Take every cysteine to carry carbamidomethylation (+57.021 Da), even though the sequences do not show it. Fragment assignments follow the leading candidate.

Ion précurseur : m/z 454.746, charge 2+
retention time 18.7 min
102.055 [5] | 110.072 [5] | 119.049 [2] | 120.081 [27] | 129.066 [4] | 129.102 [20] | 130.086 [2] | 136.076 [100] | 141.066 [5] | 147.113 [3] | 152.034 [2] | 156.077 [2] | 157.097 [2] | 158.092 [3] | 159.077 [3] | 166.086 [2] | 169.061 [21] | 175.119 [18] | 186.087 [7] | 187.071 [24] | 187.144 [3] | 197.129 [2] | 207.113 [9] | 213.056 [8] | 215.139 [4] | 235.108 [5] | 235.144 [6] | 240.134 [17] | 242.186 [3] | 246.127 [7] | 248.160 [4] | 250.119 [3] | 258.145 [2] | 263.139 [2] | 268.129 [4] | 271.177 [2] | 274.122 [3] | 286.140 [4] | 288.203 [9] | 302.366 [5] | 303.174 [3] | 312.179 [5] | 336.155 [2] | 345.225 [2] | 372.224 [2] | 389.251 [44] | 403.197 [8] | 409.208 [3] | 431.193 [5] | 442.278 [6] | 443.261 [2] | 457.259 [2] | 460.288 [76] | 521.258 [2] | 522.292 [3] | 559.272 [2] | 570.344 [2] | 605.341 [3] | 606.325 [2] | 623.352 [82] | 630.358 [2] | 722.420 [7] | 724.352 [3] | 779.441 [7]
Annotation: 102.06 a1, 129.10 int(GV-CO), 136.08 imm. Y, 157.10 int(GV), 158.09 y1-NH3, 159.08 a2, 169.06 b2-H2O, 175.12 y1, 187.07 b2, 187.14 int(TL-CO), 197.13 int(TL-H2O), 207.11 int(YA-CO), 215.14 int(TL), 235.11 int(YA), 235.14 int(VY-CO), 258.15 a3, 263.14 int(VY), 268.13 b3-H2O, 271.18 y2-NH3, 286.14 b3, 288.20 y2, 303.17 y5-H2O^2, 312.18 y5^2, 336.16 int(YAT), 372.22 y3-NH3, 389.25 y3, 431.19 b4-H2O, 442.28 y4-H2O, 443.26 y4-NH3, 460.29 y4, 605.34 y5-H2O, 606.33 y5-NH3, 623.35 y5, 722.42 y6, 779.44 y7
First choice: EGVYATLR
Confidence: 0.99
Elemental formula: C40H65N11O13
Share of listed intensity explained: 78%
Protein match: Large ribosomal subunit protein uL2 (rplB, Q5ZYP0)
Organism: Legionella pneumophila
Precursor neutral mass: 907.477 Da
Order not shown by the fragments: none

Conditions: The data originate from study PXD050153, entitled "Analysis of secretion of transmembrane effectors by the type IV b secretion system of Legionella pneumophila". Sampled organism(s): Legionella pneumophila. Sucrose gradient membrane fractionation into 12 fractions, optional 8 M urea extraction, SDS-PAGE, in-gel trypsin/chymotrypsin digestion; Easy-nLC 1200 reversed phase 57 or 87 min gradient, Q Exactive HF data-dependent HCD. Protein digestion was performed with trypsin. Note that fragmentation was by HCD.